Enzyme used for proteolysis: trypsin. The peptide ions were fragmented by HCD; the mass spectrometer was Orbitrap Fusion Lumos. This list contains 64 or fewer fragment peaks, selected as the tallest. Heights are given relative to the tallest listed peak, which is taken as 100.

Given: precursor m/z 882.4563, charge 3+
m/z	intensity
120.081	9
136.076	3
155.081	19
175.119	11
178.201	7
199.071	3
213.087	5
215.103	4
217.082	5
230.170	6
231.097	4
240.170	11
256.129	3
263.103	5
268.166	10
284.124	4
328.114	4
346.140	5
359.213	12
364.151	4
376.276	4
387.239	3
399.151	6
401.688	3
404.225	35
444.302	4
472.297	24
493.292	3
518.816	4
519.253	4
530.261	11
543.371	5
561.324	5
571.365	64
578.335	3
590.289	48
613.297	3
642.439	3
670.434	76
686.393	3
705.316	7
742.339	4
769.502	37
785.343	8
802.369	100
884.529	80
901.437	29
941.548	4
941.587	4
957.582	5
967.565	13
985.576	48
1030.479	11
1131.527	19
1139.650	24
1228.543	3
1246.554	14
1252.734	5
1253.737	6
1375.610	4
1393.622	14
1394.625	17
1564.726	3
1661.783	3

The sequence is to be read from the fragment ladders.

Precursor record: m/z 882.4563 | charge 3+ | neutral mass 2644.347 Da.

Here is the y series, read from the C-terminus and starting from water plus a proton (19.018):
y1 175.119: +156.101 = R
y3 404.225: +229.106 = possibly Q + T (order not shown)
y4 519.253: +115.028 = D
y5 590.289: +71.036 = A
y6 705.316: +115.027 = D
y7 802.369: +97.053 = P
y8 901.437: +99.068 = V
y9 1030.479: +129.042 = E
y10 1131.527: +101.048 = T
y11 1246.554: +115.027 = D
y12 1393.622: +147.068 = F
Spacing between the final y ion and MH+: 1251.73 = a gap, left open

The b series is read from the N-terminus and starts from a proton (1.007):
b1 359.213: +358.206 = E with the terminal +229.16
b2 472.297: +113.084 = L/I
b3 571.365: +99.068 = V
b4 670.434: +99.069 = V
b5 769.502: +99.068 = V
b6 884.529: +115.027 = D
b7 985.576: +101.047 = T
b9 1139.650: +154.074 = possibly G + P (order not shown)
b10 1252.734: +113.084 = L/I

Together the steps give [TMT6plex]-ELVVVDT[154.074]LFDTEVPDAD[229.106]R, with each open stretch written as its mass. L stands for leucine or isoleucine, which have the same mass.

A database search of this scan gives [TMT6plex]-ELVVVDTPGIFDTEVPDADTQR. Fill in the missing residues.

Gap 154.074 -> PG (154.074)
Gap 229.106 -> TQ (229.106)
Peptide mass: 2644.343 Da (calculated).

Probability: 99%
Ions assigned: 175.12: y1; 404.23: y3; 519.25: y4; 590.29: y5; 705.32: y6; 802.37: y7; 401.69: y7++; 901.44: y8; 1030.48: y9; 1131.53: y10; 1246.55: y11; 1393.62: y12; 359.21: b1; 472.30: b2; 571.37: b3; 670.43: b4; 769.50: b5; 884.53: b6; 985.58: b7; 1139.65: b9; 1252.73: b10; 785.34: y7-NH3; 1228.54: y11-H2O; 1375.61: y12-H2O; 967.57: b7-H2O; 444.30: a2; 543.37: a3; 642.44: a4; 957.58: a7; 155.08: int PG; 199.07: int DT-H2O; 213.09: int PD; 215.10: int VD; 217.08: int DT; 231.10: int TE; 256.13: int TPG; 263.10: int FD; 268.17: int PGI; 284.12: int PDA; 346.14: int FDT-H2O; 364.15: int FDT; 399.15: int PDAD; 530.26: int PGIFD; 120.08: immonium F; 230.17: cleaved tag; 1253.74: b10 iso1; 1394.63: y12 iso1